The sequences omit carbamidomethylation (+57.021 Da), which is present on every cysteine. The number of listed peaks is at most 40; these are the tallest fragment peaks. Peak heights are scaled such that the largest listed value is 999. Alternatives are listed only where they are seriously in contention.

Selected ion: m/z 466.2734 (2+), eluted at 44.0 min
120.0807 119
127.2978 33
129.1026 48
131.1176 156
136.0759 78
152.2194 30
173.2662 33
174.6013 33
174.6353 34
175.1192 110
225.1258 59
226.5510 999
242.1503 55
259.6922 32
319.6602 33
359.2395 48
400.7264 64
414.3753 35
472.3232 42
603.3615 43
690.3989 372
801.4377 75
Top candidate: LQSMLLAR
Confidence: 99%
Modifications: none
Matched intensity: 34%
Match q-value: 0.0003
Precursor neutral mass: 930.532 Da
Order not shown by the fragments: L1-Q2, L6-A7
Interpreted peaks:
690.3989 y6
175.1192 y1
801.4377 y7-NH3
400.7264 y7-H2O^2
225.1258 b2-NH3
242.1503 b2
359.2395 y3
603.3615 y5
472.3232 y4

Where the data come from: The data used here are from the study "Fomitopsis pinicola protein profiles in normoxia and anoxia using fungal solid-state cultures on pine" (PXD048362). Sample origin: Fomitopsis pinicola. The sample was digested using trypsin. For these measurements the instrument was Orbitrap Exploris 480.